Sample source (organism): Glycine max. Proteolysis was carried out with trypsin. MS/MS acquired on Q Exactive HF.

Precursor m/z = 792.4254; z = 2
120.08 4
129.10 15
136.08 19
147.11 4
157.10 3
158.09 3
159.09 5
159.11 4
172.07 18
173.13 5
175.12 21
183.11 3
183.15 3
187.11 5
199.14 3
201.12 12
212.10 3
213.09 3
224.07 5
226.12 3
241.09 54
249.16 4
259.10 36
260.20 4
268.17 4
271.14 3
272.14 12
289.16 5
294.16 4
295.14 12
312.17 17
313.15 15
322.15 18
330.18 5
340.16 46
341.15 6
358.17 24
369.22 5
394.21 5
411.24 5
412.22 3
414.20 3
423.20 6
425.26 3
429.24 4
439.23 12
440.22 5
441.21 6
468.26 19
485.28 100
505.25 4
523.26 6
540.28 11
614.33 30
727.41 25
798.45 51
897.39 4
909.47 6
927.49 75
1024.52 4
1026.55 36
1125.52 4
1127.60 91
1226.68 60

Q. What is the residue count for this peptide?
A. Residue count: 15.

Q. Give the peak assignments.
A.
y1: 175.12
y2: 289.16
y4: 485.28
y5: 614.33
y6: 727.41
y7: 798.45
y8: 927.49
y9: 1026.55
y10: 1127.60
y11: 1226.68
b2: 172.07
b3: 259.10
b4: 358.17
y1-NH3: 158.09
y2-NH3: 272.14
y4-NH3: 468.26
y8-H2O: 909.47
b3-H2O: 241.09
b4-H2O: 340.16
b4-NH3: 341.15
b5-H2O: 439.23
b5-NH3: 440.22
b6-H2O: 540.28
a4: 330.18
int(SV-CO): 159.11
int(VT-CO): 173.13
int(VT-H2O): 183.11
int(SV): 187.11
int(VV): 199.14
int(VT): 201.12

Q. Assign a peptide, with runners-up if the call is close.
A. GNSVVTVEALEPVNR (very high)

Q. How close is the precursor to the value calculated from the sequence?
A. Compared with the calculated m/z (792.4230), the error amounts to +3.0 ppm.

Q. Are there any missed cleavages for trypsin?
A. No missed sites.

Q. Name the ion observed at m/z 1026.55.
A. The ion y9 accounts for m/z 1026.55: the last 9 residues (VEALEPVNR), charge 1+.

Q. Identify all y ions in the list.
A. y1, y2, y4, y5, y6, y7, y8, y9, y10 and y11.